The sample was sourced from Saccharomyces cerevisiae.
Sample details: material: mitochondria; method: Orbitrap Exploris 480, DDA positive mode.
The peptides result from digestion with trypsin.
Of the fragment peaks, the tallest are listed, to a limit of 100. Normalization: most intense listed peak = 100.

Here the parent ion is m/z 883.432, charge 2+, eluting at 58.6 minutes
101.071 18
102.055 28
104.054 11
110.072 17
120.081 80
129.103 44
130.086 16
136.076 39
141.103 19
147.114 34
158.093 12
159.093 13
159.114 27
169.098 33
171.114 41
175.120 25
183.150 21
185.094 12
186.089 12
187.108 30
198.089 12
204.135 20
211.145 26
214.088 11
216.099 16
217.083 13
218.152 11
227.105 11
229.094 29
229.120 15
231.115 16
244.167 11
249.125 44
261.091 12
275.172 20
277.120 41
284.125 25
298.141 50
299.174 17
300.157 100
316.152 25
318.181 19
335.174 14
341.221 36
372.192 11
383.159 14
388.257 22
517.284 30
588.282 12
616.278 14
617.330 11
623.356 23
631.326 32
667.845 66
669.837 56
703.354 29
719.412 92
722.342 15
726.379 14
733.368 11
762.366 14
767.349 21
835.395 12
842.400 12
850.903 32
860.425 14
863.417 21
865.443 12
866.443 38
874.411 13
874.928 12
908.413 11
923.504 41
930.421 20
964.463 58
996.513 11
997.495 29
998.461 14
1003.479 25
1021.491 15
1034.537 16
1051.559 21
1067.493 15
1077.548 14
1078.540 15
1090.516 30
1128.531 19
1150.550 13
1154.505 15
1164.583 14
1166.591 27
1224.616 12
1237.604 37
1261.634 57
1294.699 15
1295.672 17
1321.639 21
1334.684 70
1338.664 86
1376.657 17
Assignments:
a1 102.055
immonium M 104.054
immonium F 120.081
y1-H2O 129.103
y1-NH3 130.086
y1 147.114
y2 218.152
a2 249.125
b2 277.120
b3-H2O 372.192
y5 517.284
y6 631.326
y7 762.366
y8 863.417
parent-NH3^2+ 874.928
y9 964.463
y10 1077.548
y11 1164.583
y12 1261.634
y13 1376.657
Candidate sequences:
  EFIDPSITTMNPAMAK | firm
Molecular formula: C77H124N18O25S2
Theoretical neutral mass: 1764.8426 Da
Intensity explained: 23%
Protein match: Lysophosphatidic acid:oleoyl-CoA acyltransferase 1 (LOA1, Q06508)
Position in protein: 191-206
Taxon: Saccharomyces cerevisiae
Precursor neutral mass: 1764.849 Da